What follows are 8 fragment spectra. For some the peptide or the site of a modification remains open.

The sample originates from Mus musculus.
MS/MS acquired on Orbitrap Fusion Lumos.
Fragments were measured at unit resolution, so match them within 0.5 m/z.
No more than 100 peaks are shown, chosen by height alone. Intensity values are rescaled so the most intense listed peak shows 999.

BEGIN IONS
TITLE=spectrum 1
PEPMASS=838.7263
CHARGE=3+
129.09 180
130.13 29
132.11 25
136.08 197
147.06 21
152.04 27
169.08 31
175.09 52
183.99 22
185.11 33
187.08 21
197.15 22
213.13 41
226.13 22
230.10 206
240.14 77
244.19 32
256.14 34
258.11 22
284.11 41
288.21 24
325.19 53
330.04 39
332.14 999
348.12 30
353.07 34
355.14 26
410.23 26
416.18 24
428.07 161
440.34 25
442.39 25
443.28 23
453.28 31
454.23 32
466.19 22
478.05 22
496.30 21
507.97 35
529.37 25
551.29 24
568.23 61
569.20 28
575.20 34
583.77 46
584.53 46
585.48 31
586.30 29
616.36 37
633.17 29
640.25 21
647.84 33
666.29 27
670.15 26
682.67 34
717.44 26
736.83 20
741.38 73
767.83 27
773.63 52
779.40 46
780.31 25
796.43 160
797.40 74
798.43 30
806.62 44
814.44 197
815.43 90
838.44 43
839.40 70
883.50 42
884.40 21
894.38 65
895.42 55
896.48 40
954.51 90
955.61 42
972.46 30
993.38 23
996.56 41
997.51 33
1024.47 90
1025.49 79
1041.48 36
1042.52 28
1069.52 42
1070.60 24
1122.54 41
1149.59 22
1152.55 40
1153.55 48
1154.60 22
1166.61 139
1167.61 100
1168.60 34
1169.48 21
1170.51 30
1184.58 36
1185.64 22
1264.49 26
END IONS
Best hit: RVS[+79.9663]QDLDVEKPDAS[+79.9663]PTSLQLR
Match confidence: 0.99
Modifications: phosphorylation on S3 and phosphorylation on S14
Elemental formula: C99H170N30O42P2
Precursor mass error: +0.3 ppm
Explained intensity: 30%
Bonds covered: 13 of 20
Neutral mass: 2513.157 Da
Annotation:
  175.09 y1
  288.21 y2
  416.18 y3
  529.37 y4
  616.36 y5
  717.44 y6
  814.44 y7
  256.14 b2
  551.29 b4
  666.29 b5
  779.40 b6
  894.38 b7
  1122.54 b9
  883.50 y8-H3PO4
  954.51 y9-H3PO4
  1069.52 y10-H3PO4
  1166.61 y11-H3PO4
  647.84 y12-H3PO4++
  325.19 b3-H3PO4
  453.28 b4-H3PO4
  1024.47 b9-H3PO4
  129.09 a1
  796.43 b7-H3PO4 or y7-H2O
  780.31 b6 isotope
  815.43 y7 isotope
  884.40 y8-H3PO4 isotope
  955.61 y9-H3PO4 isotope
  1070.60 y10-H3PO4 isotope

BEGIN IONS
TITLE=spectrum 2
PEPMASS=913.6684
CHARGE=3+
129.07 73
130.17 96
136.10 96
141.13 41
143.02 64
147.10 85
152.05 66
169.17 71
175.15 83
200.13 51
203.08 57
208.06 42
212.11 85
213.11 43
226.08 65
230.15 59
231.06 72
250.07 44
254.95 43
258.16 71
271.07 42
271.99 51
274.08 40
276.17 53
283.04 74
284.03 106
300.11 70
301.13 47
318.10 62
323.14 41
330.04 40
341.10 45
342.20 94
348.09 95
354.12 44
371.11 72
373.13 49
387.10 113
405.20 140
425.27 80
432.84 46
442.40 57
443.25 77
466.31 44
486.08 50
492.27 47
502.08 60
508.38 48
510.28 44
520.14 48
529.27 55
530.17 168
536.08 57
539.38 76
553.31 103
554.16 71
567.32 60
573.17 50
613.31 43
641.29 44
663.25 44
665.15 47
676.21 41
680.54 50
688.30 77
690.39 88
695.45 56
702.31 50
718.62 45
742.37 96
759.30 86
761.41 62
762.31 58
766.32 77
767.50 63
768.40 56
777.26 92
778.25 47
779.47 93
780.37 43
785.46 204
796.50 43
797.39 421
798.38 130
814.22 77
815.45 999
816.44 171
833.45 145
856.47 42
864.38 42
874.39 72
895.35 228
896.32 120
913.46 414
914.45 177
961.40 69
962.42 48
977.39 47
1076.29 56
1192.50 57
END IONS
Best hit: unassigned
Neutral mass: 2737.983 Da

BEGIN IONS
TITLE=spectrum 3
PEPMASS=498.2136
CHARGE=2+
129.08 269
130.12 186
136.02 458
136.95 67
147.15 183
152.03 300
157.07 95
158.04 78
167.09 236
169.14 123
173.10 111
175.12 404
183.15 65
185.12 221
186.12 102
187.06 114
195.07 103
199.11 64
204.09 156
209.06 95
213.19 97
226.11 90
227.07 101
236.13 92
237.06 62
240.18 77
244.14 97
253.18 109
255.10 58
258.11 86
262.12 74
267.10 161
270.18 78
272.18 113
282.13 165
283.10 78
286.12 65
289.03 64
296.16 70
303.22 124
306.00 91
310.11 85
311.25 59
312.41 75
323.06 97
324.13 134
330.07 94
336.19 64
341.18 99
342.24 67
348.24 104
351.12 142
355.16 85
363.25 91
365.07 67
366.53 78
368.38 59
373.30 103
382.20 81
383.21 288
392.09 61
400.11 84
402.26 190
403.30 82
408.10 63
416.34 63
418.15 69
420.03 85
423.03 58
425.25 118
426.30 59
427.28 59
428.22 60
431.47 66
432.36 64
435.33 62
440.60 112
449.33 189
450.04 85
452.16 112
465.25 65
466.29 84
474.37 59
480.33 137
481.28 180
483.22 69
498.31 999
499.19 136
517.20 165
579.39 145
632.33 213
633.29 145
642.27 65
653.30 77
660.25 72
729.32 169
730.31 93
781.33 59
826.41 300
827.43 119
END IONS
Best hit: unidentified
Neutral mass: 994.413 Da

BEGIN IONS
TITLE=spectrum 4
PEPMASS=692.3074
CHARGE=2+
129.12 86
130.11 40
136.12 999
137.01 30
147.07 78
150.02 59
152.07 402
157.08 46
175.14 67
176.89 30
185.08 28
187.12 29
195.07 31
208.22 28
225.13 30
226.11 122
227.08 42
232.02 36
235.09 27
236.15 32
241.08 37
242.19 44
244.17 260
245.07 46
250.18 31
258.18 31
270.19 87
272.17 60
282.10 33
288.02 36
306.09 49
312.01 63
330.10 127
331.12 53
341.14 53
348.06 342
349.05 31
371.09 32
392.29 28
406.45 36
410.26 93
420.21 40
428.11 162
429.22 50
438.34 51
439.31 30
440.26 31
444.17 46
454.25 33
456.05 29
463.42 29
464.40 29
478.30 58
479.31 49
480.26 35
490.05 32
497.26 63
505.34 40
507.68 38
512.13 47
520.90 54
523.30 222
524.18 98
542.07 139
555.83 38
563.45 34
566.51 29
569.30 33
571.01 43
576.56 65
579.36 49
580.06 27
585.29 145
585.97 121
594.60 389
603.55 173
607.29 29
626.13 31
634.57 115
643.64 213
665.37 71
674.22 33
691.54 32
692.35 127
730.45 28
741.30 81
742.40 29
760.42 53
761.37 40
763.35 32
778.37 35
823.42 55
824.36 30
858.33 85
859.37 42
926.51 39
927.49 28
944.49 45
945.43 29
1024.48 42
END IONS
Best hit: RLPSS[+79.9663]PAS[+79.9663]PSPK
Match confidence: 0.90
Modifications: phosphorylation on S5 and phosphorylation on S8
Elemental formula: C53H92N16O23P2
Precursor mass error: +0.4 ppm
Explained intensity: 24%
Bonds covered: 6 of 11
Neutral mass: 1382.600 Da
Annotation:
  147.07 y1
  244.17 y2
  428.11 y4
  763.35 y7
  270.19 b2
  454.25 b4
  226.11 y2-H2O
  410.26 y4-H2O
  497.26 y5-H3PO4
  665.37 y7-H3PO4
  523.30 b5-H3PO4
  858.33 b8-H3PO4
  242.19 a2
  129.12 a1 or y1-H2O
  643.64 precursor-H3PO4++
  429.22 y4 isotope
  524.18 b5-H3PO4 isotope
  859.37 b8-H3PO4 isotope

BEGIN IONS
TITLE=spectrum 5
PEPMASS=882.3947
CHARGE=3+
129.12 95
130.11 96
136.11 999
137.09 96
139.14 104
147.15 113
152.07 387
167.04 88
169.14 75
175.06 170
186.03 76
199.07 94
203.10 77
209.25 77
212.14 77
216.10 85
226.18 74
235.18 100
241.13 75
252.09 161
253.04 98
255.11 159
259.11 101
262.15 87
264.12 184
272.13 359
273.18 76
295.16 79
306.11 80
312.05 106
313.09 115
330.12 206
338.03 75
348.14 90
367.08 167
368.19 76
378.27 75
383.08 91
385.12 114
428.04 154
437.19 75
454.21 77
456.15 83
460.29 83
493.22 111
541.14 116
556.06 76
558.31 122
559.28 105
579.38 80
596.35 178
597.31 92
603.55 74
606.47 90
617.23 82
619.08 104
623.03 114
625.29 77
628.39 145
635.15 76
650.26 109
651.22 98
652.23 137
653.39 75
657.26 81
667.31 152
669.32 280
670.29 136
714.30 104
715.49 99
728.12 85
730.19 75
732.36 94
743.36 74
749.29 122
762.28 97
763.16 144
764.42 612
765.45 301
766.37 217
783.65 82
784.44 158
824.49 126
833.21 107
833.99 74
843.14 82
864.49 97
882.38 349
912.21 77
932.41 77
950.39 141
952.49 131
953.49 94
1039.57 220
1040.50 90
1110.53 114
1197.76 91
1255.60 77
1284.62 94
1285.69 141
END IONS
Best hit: unassigned
Neutral mass: 2644.162 Da

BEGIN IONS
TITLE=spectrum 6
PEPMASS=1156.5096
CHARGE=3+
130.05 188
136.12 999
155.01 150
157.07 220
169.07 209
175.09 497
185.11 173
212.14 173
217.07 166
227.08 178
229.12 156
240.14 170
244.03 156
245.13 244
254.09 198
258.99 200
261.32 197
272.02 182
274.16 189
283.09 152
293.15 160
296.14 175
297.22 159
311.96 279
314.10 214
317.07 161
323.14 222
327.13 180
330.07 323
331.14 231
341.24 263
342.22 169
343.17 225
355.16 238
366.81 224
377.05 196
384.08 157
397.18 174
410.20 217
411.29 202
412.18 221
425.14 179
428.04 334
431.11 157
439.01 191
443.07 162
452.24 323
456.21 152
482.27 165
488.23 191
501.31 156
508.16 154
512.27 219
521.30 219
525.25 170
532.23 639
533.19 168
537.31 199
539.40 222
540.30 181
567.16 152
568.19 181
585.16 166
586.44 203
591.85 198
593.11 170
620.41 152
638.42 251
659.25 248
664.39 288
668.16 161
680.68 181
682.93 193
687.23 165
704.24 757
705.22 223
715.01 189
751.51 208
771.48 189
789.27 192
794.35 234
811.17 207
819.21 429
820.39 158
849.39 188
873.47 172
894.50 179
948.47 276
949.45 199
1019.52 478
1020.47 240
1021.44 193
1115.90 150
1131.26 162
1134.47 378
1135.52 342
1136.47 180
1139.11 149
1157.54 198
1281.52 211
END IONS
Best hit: ALLGTS[+79.9663]LLLDGVESESDEEFFDAEDGDSQAAR picked at isotope +1
Match confidence: 0.80
Alternatives: ALLGT[+79.9663]SLLLDGVESESDEEFFDAEDGDSQAAR picked at isotope +1, 0.10
Neutral mass: 3466.507 Da (M+1 peak)
Annotation for the leading candidate:
  175.09 y1
  317.07 y3
  532.23 y5
  704.24 y7
  819.21 y8
  948.47 y9
  1019.52 y10
  1134.47 y11
  1281.52 y12
  185.11 b2
  355.16 b4
  456.21 b5
  849.39 b8
  687.23 y7-NH3
  525.25 b6-H3PO4
  638.42 b7-H3PO4
  751.51 b8-H3PO4
  157.07 a2 or y1-H2O
  533.19 y5 isotope
  705.22 y7 isotope
  820.39 y8 isotope
  949.45 y9 isotope
  1020.47 y10 isotope
  1135.52 y11 isotope

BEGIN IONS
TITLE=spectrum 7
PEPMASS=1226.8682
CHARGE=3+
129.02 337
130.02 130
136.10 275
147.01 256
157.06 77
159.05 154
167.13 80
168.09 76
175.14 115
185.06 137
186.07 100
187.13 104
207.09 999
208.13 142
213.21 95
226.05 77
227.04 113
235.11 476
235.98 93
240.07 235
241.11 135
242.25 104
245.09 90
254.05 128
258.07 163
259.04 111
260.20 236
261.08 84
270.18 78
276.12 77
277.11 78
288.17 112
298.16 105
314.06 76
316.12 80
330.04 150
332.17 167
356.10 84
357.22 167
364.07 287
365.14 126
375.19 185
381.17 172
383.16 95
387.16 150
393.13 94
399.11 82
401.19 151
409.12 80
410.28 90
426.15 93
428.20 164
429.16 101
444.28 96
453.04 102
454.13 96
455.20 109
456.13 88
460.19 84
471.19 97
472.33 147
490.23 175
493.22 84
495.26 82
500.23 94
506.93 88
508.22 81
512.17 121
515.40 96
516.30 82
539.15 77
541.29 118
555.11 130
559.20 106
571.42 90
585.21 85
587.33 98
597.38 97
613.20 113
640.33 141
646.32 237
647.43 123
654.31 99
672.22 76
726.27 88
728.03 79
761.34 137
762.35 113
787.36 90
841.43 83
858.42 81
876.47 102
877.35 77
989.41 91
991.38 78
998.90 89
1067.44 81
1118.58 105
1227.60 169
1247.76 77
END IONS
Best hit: not identified
Neutral mass: 3677.583 Da

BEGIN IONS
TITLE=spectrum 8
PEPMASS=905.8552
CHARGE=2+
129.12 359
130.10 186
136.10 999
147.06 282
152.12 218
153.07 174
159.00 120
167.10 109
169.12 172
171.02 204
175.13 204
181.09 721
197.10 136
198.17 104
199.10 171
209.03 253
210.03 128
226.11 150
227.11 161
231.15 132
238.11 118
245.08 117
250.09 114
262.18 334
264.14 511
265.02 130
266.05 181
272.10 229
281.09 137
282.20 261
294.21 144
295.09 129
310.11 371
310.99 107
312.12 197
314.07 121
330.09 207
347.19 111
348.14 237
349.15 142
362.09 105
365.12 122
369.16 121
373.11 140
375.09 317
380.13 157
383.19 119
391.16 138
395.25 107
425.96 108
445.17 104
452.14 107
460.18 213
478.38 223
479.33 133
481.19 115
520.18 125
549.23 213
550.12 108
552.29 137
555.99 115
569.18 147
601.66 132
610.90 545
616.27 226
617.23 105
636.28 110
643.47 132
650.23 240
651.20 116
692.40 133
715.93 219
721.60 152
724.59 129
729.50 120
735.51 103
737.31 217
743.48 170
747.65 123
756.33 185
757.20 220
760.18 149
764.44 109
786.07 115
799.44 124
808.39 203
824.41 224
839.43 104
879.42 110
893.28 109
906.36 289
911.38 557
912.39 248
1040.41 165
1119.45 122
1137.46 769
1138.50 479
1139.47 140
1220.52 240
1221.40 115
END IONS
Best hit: LT[+79.9663]PTT[+79.9663]PESSSTGTEDK
Match confidence: 0.95
Modifications: phosphorylation on T2 and phosphorylation on T5
Elemental formula: C67H113N17O37P2
Precursor mass error: -0.0 ppm
Explained intensity: 31%
Bonds covered: 11 of 15
Neutral mass: 1809.696 Da
Annotation:
  147.06 y1
  262.18 y2
  391.16 y3
  549.23 y5
  650.23 y6
  737.31 y7
  824.41 y8
  911.38 y9
  1040.41 y10
  1137.46 y11
  569.18 y11++
  295.09 b2
  129.12 y1-H2O
  245.08 y2-NH3
  373.11 y3-H2O
  1119.45 y11-H2O
  1220.52 y12-H3PO4
  610.90 y12-H3PO4++
  197.10 b2-H3PO4
  294.21 b3-H3PO4
  395.25 b4-H3PO4
  651.20 y6 isotope
  912.39 y9 isotope
  1138.50 y11 isotope